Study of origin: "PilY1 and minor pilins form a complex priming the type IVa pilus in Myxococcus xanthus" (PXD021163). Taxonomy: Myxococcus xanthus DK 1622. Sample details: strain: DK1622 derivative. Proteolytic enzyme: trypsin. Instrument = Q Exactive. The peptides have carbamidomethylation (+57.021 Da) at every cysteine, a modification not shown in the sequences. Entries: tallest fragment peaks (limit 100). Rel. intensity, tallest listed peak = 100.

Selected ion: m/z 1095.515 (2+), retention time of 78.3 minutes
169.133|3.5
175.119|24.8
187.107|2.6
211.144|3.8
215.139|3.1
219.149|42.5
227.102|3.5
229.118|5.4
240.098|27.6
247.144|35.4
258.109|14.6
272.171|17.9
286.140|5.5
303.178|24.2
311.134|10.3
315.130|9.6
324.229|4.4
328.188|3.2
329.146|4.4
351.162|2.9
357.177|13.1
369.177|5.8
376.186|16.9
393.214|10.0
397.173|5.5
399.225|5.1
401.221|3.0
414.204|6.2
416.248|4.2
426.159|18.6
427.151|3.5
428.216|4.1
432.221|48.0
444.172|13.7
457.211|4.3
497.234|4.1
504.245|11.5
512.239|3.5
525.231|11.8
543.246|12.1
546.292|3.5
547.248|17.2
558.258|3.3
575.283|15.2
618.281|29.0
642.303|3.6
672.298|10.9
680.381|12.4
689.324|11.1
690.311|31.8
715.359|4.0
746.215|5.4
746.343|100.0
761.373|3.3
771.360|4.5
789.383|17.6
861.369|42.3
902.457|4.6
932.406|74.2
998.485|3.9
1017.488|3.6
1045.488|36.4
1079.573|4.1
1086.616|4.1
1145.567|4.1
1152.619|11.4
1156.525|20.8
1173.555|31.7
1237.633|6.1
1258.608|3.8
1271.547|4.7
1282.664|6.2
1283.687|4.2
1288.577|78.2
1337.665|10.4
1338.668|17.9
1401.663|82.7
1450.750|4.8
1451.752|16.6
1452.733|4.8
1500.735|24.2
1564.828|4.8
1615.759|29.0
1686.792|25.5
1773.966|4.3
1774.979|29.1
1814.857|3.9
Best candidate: FVEQADVLDQLADGAADEGAR
Estimated confidence: almost certain
PTMs: none | Monoisotopic mass: 2189.0237 Da | Matched intensity: 77% | Backbone bonds with an ion: 18 of 20 | Protein: Adventurous gliding motility protein AgmK (agmK, Q1D2V1) | Location: 1303-1323 | Organism: Myxococcus xanthus | Neutral mass: 2189.015 Da
Ion assignments:
y8 746.343
y14 1401.663
y13 1288.577
y10 932.406
y4 432.221
a2 219.149
y9 861.369
y11 1045.488
b2 247.144
b6 690.311
y12 1173.555
y16 1615.759
y6 618.281
EQ-H2O internal 240.098
y17 1686.792
y1 175.119
y15 1500.735
y3 303.178
y12-NH3 1156.525
b7 789.383
y5 547.248
b3 376.186
b5 575.283
EQ internal 258.109
EQAD internal 444.172
VEQ internal 357.177
b4 504.245
y7 689.324
b6-H2O 672.298
EQA-H2O internal 311.134
QAD internal 315.130
ADV internal 286.140
VE internal 229.118
ADVL internal 399.225
y13-NH3 1271.547
b8 902.457
b7-H2O 771.360
EQA internal 329.146
VEQA internal 428.216
y18 1814.857
b9 1017.488
b5-NH3 558.258
DVL internal 328.188